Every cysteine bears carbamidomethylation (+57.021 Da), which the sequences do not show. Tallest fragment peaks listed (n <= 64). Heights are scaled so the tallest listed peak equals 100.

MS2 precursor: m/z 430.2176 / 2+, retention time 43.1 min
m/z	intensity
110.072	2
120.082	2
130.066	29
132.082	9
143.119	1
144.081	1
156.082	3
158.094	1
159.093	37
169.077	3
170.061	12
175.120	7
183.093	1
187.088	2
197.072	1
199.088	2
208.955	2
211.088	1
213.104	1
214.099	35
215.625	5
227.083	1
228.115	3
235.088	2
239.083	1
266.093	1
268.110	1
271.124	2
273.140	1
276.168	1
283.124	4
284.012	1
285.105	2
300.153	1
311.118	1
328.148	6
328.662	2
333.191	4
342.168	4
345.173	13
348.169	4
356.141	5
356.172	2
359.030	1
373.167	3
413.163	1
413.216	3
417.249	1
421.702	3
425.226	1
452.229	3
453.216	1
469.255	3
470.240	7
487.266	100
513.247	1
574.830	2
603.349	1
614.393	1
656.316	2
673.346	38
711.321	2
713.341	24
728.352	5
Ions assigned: 487.266 is y(5), 673.346 is y(6), 159.093 is imm. W, 345.173 is a(2), 470.240 is y(5)-NH3, 175.120 is y(1), 215.625 is y(4)(2+), 333.191 is y(3), 469.255 is y(5)-H2O, 421.702 is precursor-NH3(2+), 373.167 is b(2), 413.216 is y(4)-NH3, 328.662 is y(6)-NH3(2+), 656.316 is y(6)-NH3, 158.094 is y(1)-NH3, 276.168 is y(2)
Top hit: WWGPGTR
How sure: 99%
Alternatives: none found
Mods: none
Formula: C41H54N12O9
Mass error: +8.1 ppm
Source protein: Epoxide hydrolase 1 (EPHX1, P07099)
Position in protein: 33-39
Order not fixed by the main ion series: none

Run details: Origin (species): Homo sapiens. Dissociation method: HCD.